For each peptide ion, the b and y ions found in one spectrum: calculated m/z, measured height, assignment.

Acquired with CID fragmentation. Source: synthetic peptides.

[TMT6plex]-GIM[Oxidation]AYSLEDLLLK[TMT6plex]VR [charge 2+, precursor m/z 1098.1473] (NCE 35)
[970.6974, 1.00] y(6)
[1225.5972, 0.49] b(9)
[1414.8831, 0.20] y(10)
[1577.9464, 0.14] y(11)
[1011.0915, 0.11] b(14)^2
[1085.7244, 0.11] y(7)
[1214.7670, 0.11] y(8)
[744.5293, 0.10] y(4)
[631.4453, 0.09] y(3)
[1327.8511, 0.09] y(9)
[1648.9835, 0.09] y(12)
[400.2757, 0.08] b(2)
[857.6134, 0.08] y(5)
[781.4116, 0.07] b(5)
[981.5276, 0.07] b(7)
[1110.5703, 0.07] b(8)
[1451.7654, 0.07] b(11)
[1564.8494, 0.07] b(12)
[868.4436, 0.06] b(6)
[1796.0189, 0.06] y(13)
[961.5573, 0.05] b(13)^2
[547.3112, 0.04] b(3)
[618.3483, 0.04] b(4)
[955.0551, 0.04] y(14)^2
[1338.6813, 0.04] b(10)
[1922.1073, 0.03] b(13)
[824.9954, 0.02] y(12)^2
[898.5131, 0.02] y(13)^2
[664.4291, 0.01] y(9)^2
[789.4769, 0.01] y(11)^2

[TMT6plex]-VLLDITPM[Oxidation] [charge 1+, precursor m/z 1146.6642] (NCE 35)
[884.5654, 1.00] b(6)
[670.4337, 0.35] b(4)
[783.5178, 0.33] b(5)
[981.6182, 0.22] b(7)
[442.3227, 0.05] b(2)
[555.4067, 0.05] b(3)
[818.4328, 0.03] y(7)
[705.3488, 0.02] y(6)
[329.2386, 0.01] b(1)

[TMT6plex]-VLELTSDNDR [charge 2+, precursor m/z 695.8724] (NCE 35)
[987.5560, 1.00] b(7)
[404.1888, 0.80] y(3)
[571.3653, 0.78] b(3)
[1062.5062, 0.69] y(9)
[1216.6259, 0.63] b(9)
[820.3795, 0.46] y(7)
[329.2386, 0.44] b(1)
[785.4970, 0.31] b(5)
[442.3227, 0.29] b(2)
[949.4221, 0.28] y(8)
[684.4493, 0.22] b(4)
[707.2955, 0.19] y(6)
[606.2478, 0.12] y(5)
[872.5291, 0.09] b(6)
[1101.5989, 0.07] b(8)
[519.2158, 0.05] y(4)
[290.1459, 0.02] y(2)

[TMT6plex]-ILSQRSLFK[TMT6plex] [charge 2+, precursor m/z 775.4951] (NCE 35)
[1207.7361, 1.00] y(8)
[723.4603, 0.87] y(4)
[376.2757, 0.82] y(1)
[1174.7146, 0.73] b(8)
[1094.6520, 0.71] y(7)
[523.3442, 0.68] y(2)
[343.2543, 0.61] b(1)
[456.3383, 0.46] b(2)
[636.4282, 0.43] y(3)
[827.5300, 0.43] b(5)
[1027.6461, 0.31] b(7)
[604.3716, 0.29] y(8)^2
[671.4290, 0.27] b(4)
[879.5613, 0.26] y(5)
[543.3704, 0.24] b(3)
[587.8609, 0.24] b(8)^2
[914.5621, 0.19] b(6)
[1007.6199, 0.18] y(6)
[547.8296, 0.16] y(7)^2
[457.7847, 0.13] b(6)^2
[504.3136, 0.13] y(6)^2
[514.3267, 0.06] b(7)^2
[414.2687, 0.05] b(5)^2
[440.2843, 0.05] y(5)^2

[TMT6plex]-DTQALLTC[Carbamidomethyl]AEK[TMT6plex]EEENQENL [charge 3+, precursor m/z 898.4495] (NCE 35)
[1039.0298, 1.00] b(14)^2
[845.4659, 0.63] b(11)^2
[1224.6018, 0.61] b(17)^2
[974.5085, 0.47] b(13)^2
[1096.0513, 0.39] b(15)^2
[909.9872, 0.38] b(12)^2
[1160.0806, 0.38] b(16)^2
[871.5087, 0.13] b(6)
[758.4246, 0.09] b(5)
[875.3741, 0.09] y(7)
[617.2889, 0.08] y(5)
[1281.6233, 0.08] b(18)^2
[345.1971, 0.06] b(1)
[746.3315, 0.06] y(6)
[861.3961, 0.06] y(12)^2
[972.5563, 0.05] b(7)
[1004.4167, 0.05] y(8)
[645.3405, 0.04] b(4)
[968.4620, 0.04] y(14)^2
[574.3034, 0.03] b(3)
[1025.0040, 0.03] y(15)^2
[1060.5226, 0.03] y(16)^2
[1132.5870, 0.03] b(8)
[1175.0757, 0.03] y(18)^2
[1203.6241, 0.03] b(9)
[503.2460, 0.02] y(4)
[781.3808, 0.02] y(11)^2
[911.9200, 0.02] y(13)^2
[1124.5519, 0.02] y(17)^2
[1332.6666, 0.02] b(10)
[375.1874, 0.01] y(3)
[681.3409, 0.01] y(9)^2
[1361.6746, 0.01] y(9)

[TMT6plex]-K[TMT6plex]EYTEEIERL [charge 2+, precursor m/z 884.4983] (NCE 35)
[818.9510, 1.00] b(9)^2
[619.8371, 0.67] b(6)^2
[740.9004, 0.50] b(8)^2
[1109.6243, 0.50] b(5)
[1238.6669, 0.50] b(6)
[659.3723, 0.39] y(5)
[716.4707, 0.39] b(2)
[1480.7936, 0.39] b(8)
[530.3297, 0.33] y(4)
[1052.5259, 0.33] y(8)
[587.4281, 0.28] b(1)
[676.3791, 0.28] b(7)^2
[788.4149, 0.28] y(6)
[1181.5685, 0.28] y(9)
[288.2030, 0.17] y(2)
[555.3158, 0.11] b(5)^2
[1351.7510, 0.11] b(7)
[417.2456, 0.06] y(3)
[980.5817, 0.06] b(4)

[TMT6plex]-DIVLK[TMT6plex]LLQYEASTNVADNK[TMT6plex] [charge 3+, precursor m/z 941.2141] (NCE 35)
[873.0343, 1.00] b(11)^2
[691.4628, 0.95] b(8)^2
[837.5157, 0.93] b(10)^2
[1073.6299, 0.83] b(15)^2
[676.3827, 0.62] y(4)
[1024.0956, 0.58] b(14)^2
[1166.6619, 0.55] b(17)^2
[490.3187, 0.53] y(2)
[772.9944, 0.53] b(9)^2
[570.8915, 0.48] b(6)^2
[627.4335, 0.42] b(7)^2
[916.5503, 0.36] b(12)^2
[889.4941, 0.33] y(6)
[1148.6108, 0.31] y(9)
[1077.5737, 0.29] y(8)
[775.4511, 0.27] y(5)
[514.3494, 0.23] b(5)^2
[557.3496, 0.21] b(3)
[990.5417, 0.21] y(7)
[1109.1484, 0.19] b(16)^2
[376.2757, 0.17] y(1)
[897.9754, 0.16] y(14)^2
[1182.6805, 0.16] y(17)^2
[605.3456, 0.15] y(3)
[1440.7168, 0.15] y(11)
[1076.6044, 0.14] y(15)^2
[1223.6833, 0.14] b(18)^2
[1277.6534, 0.13] y(10)
[345.1971, 0.10] b(1)
[1239.2227, 0.10] y(18)^2
[1253.8597, 0.10] b(7)
[1381.9183, 0.10] b(8)
[458.2812, 0.09] b(2)
[670.4337, 0.09] b(4)
[784.8914, 0.08] y(12)^2
[1027.6915, 0.05] b(5)
[1133.1464, 0.05] y(16)^2
[841.4333, 0.04] y(13)^2
[967.0742, 0.04] b(13)^2
[1140.7756, 0.04] b(6)
[1568.7754, 0.04] y(12)
[1745.0613, 0.04] b(11)
[1544.9816, 0.03] b(9)
[445.2507, 0.02] y(6)^2
[495.7745, 0.02] y(7)^2
[574.8091, 0.02] y(9)^2
[720.8621, 0.02] y(11)^2
[1674.0242, 0.02] b(10)
[1681.8595, 0.02] y(13)
[539.2905, 0.01] y(8)^2

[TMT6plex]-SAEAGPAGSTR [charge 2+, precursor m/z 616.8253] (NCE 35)
[716.3686, 1.00] y(8)
[517.2819, 0.90] b(3)
[645.3405, 0.87] b(5)
[588.3190, 0.72] b(4)
[813.4304, 0.38] b(7)
[916.4483, 0.32] y(10)
[1058.5316, 0.32] b(10)
[870.4518, 0.28] b(8)
[845.4112, 0.27] y(9)
[317.2022, 0.24] b(1)
[388.2393, 0.16] b(2)
[957.4839, 0.14] b(9)
[420.2201, 0.10] y(4)
[491.2572, 0.08] y(5)
[742.3933, 0.08] b(6)
[363.1987, 0.07] y(3)
[458.7278, 0.07] y(10)^2
[358.6879, 0.06] y(8)^2
[175.1190, 0.05] y(1)
[423.2092, 0.02] y(9)^2
[246.1323, 0.01] y(5)^2
[276.1666, 0.01] y(2)

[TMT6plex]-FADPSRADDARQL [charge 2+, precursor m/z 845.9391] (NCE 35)
[563.3027, 1.00] b(3)
[487.2987, 0.70] y(4)
[1204.5796, 0.68] b(9)
[1128.5756, 0.60] y(10)
[564.7914, 0.52] y(10)^2
[602.3256, 0.30] y(5)
[1089.5526, 0.28] b(8)
[716.3625, 0.10] b(11)^2
[780.3918, 0.10] b(12)^2
[448.2757, 0.05] b(2)
[377.2386, 0.04] b(1)
[788.3897, 0.04] y(7)
[545.2800, 0.02] b(8)^2
[717.3526, 0.02] y(6)
[416.2616, 0.01] y(3)
[452.2479, 0.01] b(6)^2
[657.8235, 0.01] y(12)^2
[903.4886, 0.01] b(6)
[974.5257, 0.01] b(7)

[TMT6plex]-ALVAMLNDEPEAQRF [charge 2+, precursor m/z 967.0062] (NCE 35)
[876.4210, 1.00] y(7)
[1057.5913, 0.93] b(8)
[747.3784, 0.84] y(6)
[1186.6339, 0.51] b(9)
[513.3598, 0.38] b(3)
[584.3969, 0.38] b(4)
[884.4667, 0.38] b(14)^2
[1420.6526, 0.38] y(12)
[715.4374, 0.37] b(5)
[414.2914, 0.29] b(2)
[828.5215, 0.29] b(6)
[1218.5750, 0.25] y(10)
[1105.4908, 0.23] y(9)
[1349.6155, 0.22] y(11)
[1519.7209, 0.19] y(13)
[521.2831, 0.16] y(4)
[301.2073, 0.13] b(1)
[942.5644, 0.13] b(7)
[1632.8051, 0.11] y(14)
[1412.7292, 0.09] b(11)
[991.4479, 0.07] y(8)
[650.3256, 0.03] y(5)
[1483.7664, 0.03] b(12)
[322.1874, 0.02] y(2)
[450.2459, 0.02] y(3)
[1611.8250, 0.02] b(13)
[675.3113, 0.01] y(11)^2
[816.9061, 0.01] y(14)^2

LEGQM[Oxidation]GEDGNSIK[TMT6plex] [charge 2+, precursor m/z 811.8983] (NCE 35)
[376.2757, 1.00] y(1)
[690.8350, 0.92] y(11)^2
[747.4562, 0.87] y(5)
[1048.5472, 0.72] y(8)
[862.4832, 0.69] y(6)
[576.3918, 0.52] y(3)
[876.3404, 0.48] b(8)
[1195.5826, 0.30] y(9)
[489.3598, 0.27] y(2)
[761.3134, 0.25] b(7)
[1247.5209, 0.24] b(12)
[598.2949, 0.21] y(9)^2
[575.2494, 0.14] b(5)
[662.3242, 0.14] y(10)^2
[428.2140, 0.10] b(4)
[991.5258, 0.10] y(7)
[1047.4048, 0.10] b(10)
[1134.4368, 0.08] b(11)
[755.3563, 0.07] y(12)^2
[632.2708, 0.06] b(6)
[933.3618, 0.06] b(9)
[524.7772, 0.04] y(8)^2
[1380.6627, 0.04] y(11)
[243.1339, 0.03] b(2)
[300.1554, 0.01] b(3)
[431.7452, 0.01] y(6)^2
[496.2665, 0.01] y(7)^2

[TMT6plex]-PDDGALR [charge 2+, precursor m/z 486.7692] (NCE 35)
[416.2616, 1.00] y(4)
[557.2769, 0.93] b(3)
[442.2499, 0.56] b(2)
[531.2885, 0.43] y(5)
[798.4195, 0.30] b(6)
[685.3354, 0.29] b(5)
[175.1190, 0.16] y(1)
[614.2983, 0.05] b(4)
[359.2401, 0.03] y(3)
[288.2030, 0.02] y(2)
[327.2230, 0.02] b(1)
[646.3155, 0.02] y(6)